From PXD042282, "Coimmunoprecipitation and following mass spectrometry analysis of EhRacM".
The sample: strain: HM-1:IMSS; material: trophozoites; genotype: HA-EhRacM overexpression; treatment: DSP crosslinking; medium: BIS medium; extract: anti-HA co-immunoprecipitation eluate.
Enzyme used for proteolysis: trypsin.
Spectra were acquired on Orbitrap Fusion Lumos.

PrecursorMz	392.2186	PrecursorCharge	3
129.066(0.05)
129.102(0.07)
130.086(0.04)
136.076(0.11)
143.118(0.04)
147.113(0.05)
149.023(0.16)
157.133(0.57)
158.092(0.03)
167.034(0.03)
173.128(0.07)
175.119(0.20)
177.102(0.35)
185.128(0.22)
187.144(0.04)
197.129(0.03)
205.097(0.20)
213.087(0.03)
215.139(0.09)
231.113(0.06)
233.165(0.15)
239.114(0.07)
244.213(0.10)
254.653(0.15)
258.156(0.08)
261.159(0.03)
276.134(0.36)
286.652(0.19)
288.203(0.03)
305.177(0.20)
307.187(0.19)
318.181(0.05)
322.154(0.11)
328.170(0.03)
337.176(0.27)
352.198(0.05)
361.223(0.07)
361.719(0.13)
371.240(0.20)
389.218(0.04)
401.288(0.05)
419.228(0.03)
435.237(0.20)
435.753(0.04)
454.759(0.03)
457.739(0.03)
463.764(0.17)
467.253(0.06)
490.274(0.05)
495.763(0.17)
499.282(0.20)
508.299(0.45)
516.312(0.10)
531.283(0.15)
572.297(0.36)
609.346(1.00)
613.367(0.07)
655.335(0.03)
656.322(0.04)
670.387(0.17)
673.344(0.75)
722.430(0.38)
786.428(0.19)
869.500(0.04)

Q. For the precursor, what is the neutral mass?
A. In daltons, 1173.634, from (m/z − 1.00728) × 3.

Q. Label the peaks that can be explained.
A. y1 +R 175.119, y2 +M(+15.99) 322.154, y3 +L 435.237, y4 +H 572.297, y4++ 286.652, y5 +T 673.344, y5++ 337.176, y6 +I 786.428, y7++ +F 467.253, y8++ +G 495.763, y9++ +A 531.283, b2 +IA 185.128, b4 +GF 389.218, y1-NH3 158.092, y2-CH4SO 258.156, y3-CH4SO 371.240, y4-CH4SO 508.299, y4-CH4SO++ 254.653, y5-CH4SO 609.346, y5-H2O 655.335, y5-NH3 656.322, y5-CH4SO++ 305.177, y5-H2O++ 328.170, y6-CH4SO 722.430, y7-CH4SO 869.500, y8-CH4SO++ 463.764, y9-CH4SO++ 499.282, a2 157.133, a4 361.223, AGF internal 276.134, GFI internal 318.181, ITH internal 352.198, GFIT internal 419.228

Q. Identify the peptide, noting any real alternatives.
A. IAGFITHLM(+15.99)R [0.99]
Apparently also in the isolation window: LGPDILR/2 at m/z 392.24, with y2 288.203, y3 401.288, y4 516.312, y5 613.367, y6 670.387